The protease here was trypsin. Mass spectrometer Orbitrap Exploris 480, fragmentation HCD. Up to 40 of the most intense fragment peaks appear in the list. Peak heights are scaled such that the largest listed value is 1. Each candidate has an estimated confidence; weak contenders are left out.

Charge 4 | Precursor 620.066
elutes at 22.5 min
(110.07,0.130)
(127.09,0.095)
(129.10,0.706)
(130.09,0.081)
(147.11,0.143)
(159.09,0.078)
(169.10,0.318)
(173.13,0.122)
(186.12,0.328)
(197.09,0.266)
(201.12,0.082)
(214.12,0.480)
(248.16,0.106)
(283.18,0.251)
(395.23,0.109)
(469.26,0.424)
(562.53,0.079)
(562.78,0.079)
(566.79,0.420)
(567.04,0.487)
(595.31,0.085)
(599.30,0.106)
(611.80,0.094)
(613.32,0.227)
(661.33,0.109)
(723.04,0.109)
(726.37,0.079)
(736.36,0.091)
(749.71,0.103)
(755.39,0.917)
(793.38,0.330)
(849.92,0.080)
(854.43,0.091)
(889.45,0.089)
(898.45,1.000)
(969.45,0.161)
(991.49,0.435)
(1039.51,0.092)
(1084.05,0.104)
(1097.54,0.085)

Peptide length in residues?
Peptide length = 21 residues.

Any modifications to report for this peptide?
No.

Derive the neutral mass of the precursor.
The calculation (m/z − 1.00728) × 4 returns 2476.235 Da.

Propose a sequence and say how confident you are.
  VNPGKWPLNMDKKDQTTEFTK - 99%

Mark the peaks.
129.10 (y1-H2O); 130.09 (y1-NH3); 147.11 (y1); 159.09 (W immonium); 186.12 (a2); 197.09 (b2-NH3); 214.12 (b2); 248.16 (y2); 283.18 (a3); 395.23 (y3); 469.26 (internal-PGKW); 566.79 (y19^4); 567.04 (y19^4 M+1); 599.30 (y15^3); 613.32 (y10^2); 661.33 (y16^3); 723.04 (y18^3); 726.37 (y6); 736.36 (y12^2); 755.39 (y19^3); 793.38 (y13^2); 849.92 (y14^2); 854.43 (y7); 889.45 (y15-H2O^2); 898.45 (y15^2); 969.45 (y8); 991.49 (y16^2); 1084.05 (y18^2); 1097.54 (y9)